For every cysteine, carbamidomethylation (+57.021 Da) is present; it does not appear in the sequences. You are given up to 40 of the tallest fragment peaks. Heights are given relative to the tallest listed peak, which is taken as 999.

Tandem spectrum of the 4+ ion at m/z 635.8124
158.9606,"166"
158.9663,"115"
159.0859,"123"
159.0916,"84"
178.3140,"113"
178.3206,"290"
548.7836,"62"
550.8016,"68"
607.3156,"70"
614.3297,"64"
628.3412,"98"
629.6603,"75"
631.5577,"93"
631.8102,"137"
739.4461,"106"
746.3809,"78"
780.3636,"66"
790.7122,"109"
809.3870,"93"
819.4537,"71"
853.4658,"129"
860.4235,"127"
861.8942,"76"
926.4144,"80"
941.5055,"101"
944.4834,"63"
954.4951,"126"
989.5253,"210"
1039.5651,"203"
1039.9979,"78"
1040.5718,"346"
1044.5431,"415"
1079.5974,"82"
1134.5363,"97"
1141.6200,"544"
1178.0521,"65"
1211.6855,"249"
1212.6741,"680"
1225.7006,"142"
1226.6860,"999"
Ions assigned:
precursor-NH3 4+ M+1: 631.81
y19 3+: 790.71
precursor-NH3 4+: 631.56
z14 2+: 926.41
z16 2+: 1040.00
z13 2+: 861.89
c8: 819.45
z12 2+: 780.36
Peptide: VASSTKVEYYPNCYEPVQHLR
Certainty: very likely, 90%
Mods: only the fixed ones; Calculated mass: 2539.2166 Da; Mass error: +1.5 ppm; Share of listed intensity explained: 10%; Neutral mass: 2539.220 Da; Order not fixed by the main ion series: V1-A2, S3-T5, K6-V7, Y10-R21

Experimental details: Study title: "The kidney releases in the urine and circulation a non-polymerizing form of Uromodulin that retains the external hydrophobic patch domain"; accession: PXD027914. Digestion of the proteins employed trypsin. Spectra were acquired by EThcD fragmentation.